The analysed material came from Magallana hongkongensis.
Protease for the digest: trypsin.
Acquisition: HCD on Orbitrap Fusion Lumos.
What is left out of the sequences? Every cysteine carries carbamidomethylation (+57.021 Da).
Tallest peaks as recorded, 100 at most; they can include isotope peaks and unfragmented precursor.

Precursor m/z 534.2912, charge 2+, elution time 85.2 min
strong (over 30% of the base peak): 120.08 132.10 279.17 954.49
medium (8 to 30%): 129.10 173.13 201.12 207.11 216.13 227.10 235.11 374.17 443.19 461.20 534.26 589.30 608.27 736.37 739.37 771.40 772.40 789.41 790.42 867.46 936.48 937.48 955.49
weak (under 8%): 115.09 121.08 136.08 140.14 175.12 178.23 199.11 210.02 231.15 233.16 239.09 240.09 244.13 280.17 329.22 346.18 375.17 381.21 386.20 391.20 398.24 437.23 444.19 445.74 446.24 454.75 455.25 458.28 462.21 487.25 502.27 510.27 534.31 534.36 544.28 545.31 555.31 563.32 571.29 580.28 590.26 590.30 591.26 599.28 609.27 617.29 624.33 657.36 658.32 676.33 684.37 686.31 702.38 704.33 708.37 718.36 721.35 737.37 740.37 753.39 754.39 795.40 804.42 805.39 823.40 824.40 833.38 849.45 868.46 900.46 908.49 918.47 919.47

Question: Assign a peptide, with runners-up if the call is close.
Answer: ISKPEFSFL
Assignment confidence: near certain, 99%

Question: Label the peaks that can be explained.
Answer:
- 120.08: imm. F
- 121.08: imm. F iso1
- 132.10: y1
- 173.13: a2
- 199.11: internal PE-CO
- 201.12: b2
- 207.11: internal FS-CO
- 216.13: internal SK
- 227.10: internal PE
- 235.11: internal FS
- 279.17: y2
- 280.17: y2 iso1
- 329.22: b3
- 374.17: internal PEF
- 375.17: internal PEF iso1
- 386.20: b7-H2O(2+)
- 461.20: internal PEFS
- 462.21: internal PEFS iso1
- 502.27: internal KPEF
- 555.31: b5
- 608.27: internal PEFSF
- 609.27: internal PEFSF iso1
- 684.37: b6-H2O
- 702.38: b6
- 721.35: y6-H2O
- 739.37: y6
- 740.37: y6 iso1
- 771.40: b7-H2O
- 772.40: b7-H2O iso1
- 789.41: b7
- 790.42: b7 iso1
- 849.45: y7-H2O
- 867.46: y7
- 868.46: y7 iso1
- 908.49: a8
- 918.47: b8-H2O
- 919.47: b8-H2O iso1
- 936.48: b8
- 937.48: b8 iso1
- 954.49: y8
- 955.49: y8 iso1

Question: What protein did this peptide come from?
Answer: Uncharacterized protein (A0A8W8KB27, Magallana gigas), residues 140 to 148.

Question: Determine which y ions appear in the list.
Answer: y1, y2, y6, y7 and y8.